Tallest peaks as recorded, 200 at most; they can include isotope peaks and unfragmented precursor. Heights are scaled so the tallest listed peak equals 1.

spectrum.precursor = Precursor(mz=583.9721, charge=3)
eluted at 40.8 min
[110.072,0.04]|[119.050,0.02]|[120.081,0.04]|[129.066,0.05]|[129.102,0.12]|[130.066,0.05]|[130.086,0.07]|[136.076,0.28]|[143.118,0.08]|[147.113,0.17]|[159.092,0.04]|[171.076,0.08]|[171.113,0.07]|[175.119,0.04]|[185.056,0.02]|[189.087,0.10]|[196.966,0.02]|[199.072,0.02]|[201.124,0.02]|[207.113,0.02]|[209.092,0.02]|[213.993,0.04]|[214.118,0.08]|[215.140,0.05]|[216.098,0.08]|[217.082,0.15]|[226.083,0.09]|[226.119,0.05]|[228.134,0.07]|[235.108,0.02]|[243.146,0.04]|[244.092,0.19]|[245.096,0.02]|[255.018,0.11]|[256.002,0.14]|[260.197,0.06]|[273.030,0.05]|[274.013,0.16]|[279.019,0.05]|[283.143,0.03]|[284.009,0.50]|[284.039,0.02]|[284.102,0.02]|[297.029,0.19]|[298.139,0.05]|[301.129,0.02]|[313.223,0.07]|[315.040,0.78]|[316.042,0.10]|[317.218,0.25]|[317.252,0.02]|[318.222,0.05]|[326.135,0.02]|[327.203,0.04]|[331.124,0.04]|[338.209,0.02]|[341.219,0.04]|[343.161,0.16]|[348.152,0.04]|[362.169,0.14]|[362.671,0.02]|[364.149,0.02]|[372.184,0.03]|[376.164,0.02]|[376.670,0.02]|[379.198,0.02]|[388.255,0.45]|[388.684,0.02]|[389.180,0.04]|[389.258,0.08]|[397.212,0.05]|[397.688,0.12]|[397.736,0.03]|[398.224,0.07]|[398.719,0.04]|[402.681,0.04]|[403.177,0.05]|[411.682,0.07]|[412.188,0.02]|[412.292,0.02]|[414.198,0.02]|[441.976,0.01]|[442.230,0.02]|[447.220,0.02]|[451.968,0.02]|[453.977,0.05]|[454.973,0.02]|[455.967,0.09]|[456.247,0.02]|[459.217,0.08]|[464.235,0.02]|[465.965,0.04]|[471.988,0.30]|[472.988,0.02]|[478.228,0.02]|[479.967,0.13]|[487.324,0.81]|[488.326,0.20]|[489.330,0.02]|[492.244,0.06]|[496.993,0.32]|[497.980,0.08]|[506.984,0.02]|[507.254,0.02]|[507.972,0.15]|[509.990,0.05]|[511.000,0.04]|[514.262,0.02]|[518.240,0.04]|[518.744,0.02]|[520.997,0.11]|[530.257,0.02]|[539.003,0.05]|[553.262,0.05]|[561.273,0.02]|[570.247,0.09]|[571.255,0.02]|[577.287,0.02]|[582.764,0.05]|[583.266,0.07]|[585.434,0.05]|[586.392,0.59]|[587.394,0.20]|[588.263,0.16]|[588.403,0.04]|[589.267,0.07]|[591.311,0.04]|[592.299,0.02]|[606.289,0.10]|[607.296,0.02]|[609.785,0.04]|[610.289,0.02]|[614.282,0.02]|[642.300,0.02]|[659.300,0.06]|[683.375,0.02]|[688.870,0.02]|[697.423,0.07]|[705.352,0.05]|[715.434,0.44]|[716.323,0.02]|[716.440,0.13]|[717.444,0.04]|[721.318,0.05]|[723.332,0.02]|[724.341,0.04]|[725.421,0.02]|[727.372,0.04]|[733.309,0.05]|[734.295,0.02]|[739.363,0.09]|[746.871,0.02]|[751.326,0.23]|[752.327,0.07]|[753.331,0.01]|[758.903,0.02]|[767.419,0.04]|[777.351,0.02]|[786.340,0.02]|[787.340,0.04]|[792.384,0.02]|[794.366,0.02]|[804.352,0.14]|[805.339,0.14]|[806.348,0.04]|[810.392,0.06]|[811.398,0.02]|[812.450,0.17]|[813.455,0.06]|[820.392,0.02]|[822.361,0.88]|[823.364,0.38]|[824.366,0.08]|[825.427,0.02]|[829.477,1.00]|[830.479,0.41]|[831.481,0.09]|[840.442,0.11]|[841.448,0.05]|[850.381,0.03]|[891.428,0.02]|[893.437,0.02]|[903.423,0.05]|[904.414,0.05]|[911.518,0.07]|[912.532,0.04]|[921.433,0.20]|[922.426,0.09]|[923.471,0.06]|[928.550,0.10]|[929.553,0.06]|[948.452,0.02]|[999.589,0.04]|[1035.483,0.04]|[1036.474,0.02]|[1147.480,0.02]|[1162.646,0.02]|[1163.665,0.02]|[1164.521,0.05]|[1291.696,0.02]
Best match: TDNKEYAVNEVVAGIK, 0.99
PTMs: none; Monoisotopic mass: 1748.8945 Da; Precursor error: -0.0 ppm; Bond coverage: 14 of 15; Protein: Mortality factor 4-like protein 1 (MORF4L1, Q9UBU8); Location: 246-261; Organism: Homo sapiens; Neutral mass: 1748.894 Da
Peak identities:
* 147.113 = y1
* 260.197 = y2
* 317.218 = y3
* 388.255 = y4
* 487.324 = y5
* 586.392 = y6
* 715.434 = y7
* 829.477 = y8
* 928.550 = y9
* 999.589 = y10
* 1162.646 = y11
* 1291.696 = y12
* 767.419 = y14²⁺
* 217.082 = b2
* 331.124 = b3
* 459.217 = b4
* 588.263 = b5
* 751.326 = b6
* 376.164 = b6²⁺
* 822.361 = b7
* 411.682 = b7²⁺
* 921.433 = b8
* 1035.483 = b9
* 518.240 = b9²⁺
* 1164.521 = b10
* 129.102 = y1-H2O
* 130.086 = y1-NH3
* 697.423 = y7-H2O
* 812.450 = y8-NH3
* 911.518 = y9-NH3
* 758.903 = y14-NH3²⁺
* 199.072 = b2-H2O
* 570.247 = b5-H2O
* 733.309 = b6-H2O
* 734.295 = b6-NH3
* 804.352 = b7-H2O
* 805.339 = b7-NH3
* 402.681 = b7-H2O²⁺
* 903.423 = b8-H2O
* 904.414 = b8-NH3
* 1147.480 = b10-NH3
* 189.087 = a2
* 723.332 = a6
* 794.366 = a7
* 893.437 = a8
* 129.066 = int AG
* 143.118 = int AV-CO
* 171.113 = int AV
* 207.113 = int YA-CO
* 214.118 = int VN
* 216.098 = int NE-CO
* 226.083 = int NE-H2O
* 228.134 = int VAG
* 235.108 = int YA
* 243.146 = int NK
* 244.092 = int NE
* 327.203 = int VVAG
* 341.219 = int VAGI
* 343.161 = int VNE
* 364.149 = int EYA
* 414.198 = int AVNE
* 442.230 = int VNEV
* 492.244 = int KEYA
* 136.076 = imm(Y)
* 245.096 = int NE iso1
* 318.222 = y3 iso1
* 389.258 = y4 iso1
* 488.326 = y5 iso1
* 489.330 = y5 iso2
* 518.744 = b9²⁺ iso1
* 571.255 = b5-H2O iso1
* 587.394 = y6 iso1
* 588.403 = y6 iso2
* 589.267 = b5 iso1
* 716.440 = y7 iso1
* 717.444 = y7 iso2
* 752.327 = b6 iso1
* 753.331 = b6 iso2
* 806.348 = b7-NH3 iso1
* 813.455 = y8-NH3 iso1
* 823.364 = b7 iso1
* 824.366 = b7 iso2
* 830.479 = y8 iso1
* 831.481 = y8 iso2
* 929.553 = y9 iso1

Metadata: The sample material stems from Homo sapiens. The experiment used HCD for fragmentation.